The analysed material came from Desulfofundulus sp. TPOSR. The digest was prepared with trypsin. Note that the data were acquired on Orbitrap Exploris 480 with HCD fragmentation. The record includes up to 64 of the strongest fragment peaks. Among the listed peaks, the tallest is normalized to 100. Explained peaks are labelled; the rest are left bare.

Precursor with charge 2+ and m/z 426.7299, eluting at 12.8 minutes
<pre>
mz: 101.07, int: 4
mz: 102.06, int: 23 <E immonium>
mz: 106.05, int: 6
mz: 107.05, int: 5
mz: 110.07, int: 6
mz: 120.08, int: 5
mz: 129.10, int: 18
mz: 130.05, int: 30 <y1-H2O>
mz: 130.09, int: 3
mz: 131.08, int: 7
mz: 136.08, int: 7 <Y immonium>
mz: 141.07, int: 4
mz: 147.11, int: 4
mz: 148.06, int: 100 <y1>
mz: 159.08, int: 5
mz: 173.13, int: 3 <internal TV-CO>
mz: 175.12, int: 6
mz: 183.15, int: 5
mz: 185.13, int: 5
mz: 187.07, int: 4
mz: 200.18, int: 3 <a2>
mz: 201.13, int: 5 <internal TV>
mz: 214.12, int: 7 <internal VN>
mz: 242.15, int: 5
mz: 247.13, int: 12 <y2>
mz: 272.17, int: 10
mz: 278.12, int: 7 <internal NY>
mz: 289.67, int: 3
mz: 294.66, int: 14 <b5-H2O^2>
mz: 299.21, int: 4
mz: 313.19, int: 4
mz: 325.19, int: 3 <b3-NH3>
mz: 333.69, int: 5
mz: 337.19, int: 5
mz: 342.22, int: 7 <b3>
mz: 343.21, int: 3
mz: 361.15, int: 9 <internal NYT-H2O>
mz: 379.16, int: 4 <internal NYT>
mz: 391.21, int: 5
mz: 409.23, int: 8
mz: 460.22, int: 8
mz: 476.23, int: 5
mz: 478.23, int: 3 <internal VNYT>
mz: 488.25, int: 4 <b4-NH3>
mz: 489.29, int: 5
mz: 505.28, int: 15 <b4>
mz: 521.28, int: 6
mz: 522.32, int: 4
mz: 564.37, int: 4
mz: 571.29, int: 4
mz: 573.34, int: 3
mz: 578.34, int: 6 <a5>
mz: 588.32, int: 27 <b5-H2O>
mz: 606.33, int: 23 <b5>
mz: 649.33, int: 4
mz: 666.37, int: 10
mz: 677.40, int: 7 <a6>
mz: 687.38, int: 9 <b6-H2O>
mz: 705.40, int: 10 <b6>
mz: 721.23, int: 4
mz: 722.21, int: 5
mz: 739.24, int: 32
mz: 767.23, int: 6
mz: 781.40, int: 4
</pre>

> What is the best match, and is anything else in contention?
1) KVNYTVE 90%

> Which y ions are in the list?
y1 and y2.

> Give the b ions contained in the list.
b3, b4, b5 and b6.

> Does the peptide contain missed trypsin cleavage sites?
1; cleavage was missed after K1.